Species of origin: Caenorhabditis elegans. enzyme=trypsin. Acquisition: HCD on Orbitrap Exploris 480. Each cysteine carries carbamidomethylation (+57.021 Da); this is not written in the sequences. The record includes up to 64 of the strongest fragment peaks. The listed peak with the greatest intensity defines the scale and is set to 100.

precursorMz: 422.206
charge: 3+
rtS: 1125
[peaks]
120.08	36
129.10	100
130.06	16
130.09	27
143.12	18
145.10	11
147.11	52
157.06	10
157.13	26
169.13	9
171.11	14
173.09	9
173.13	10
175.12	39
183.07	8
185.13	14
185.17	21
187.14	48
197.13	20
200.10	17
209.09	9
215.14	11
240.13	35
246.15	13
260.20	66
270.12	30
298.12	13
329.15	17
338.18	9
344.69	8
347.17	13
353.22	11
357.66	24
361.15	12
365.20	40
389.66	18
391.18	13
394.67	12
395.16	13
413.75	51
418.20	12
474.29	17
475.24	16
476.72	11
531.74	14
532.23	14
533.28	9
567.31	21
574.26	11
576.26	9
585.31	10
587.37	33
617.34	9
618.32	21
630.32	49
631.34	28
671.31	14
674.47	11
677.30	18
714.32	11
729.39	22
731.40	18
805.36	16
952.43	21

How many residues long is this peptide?
The peptide has 10 residues.

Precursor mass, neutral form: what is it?
The neutral mass is 1263.596 Da, from (m/z − 1.00728) × 3.

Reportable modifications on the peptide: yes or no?
No.

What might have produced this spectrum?
LAQFQSDHYR
Reliability: 0.99

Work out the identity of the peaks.
120.08 (imm(F)) | 157.13 (a2) | 175.12 (y1) | 185.13 (b2) | 338.18 (y2) | 394.67 (y6-NH3^2+) | 475.24 (y3) | 476.72 (y7^2+) | 531.74 (y8-H2O^2+) | 532.23 (y8-NH3^2+) | 576.26 (y9^2+) | 677.30 (y5) | 805.36 (y6) | 952.43 (y7)

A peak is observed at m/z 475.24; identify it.
The peak at m/z 475.24 comes from y3, that is, the last 3 residues (HYR), charge 1+.

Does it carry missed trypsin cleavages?
No missed sites.

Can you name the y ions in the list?
y1, y2, y3, y5, y6, y7 and y9.

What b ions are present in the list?
b2.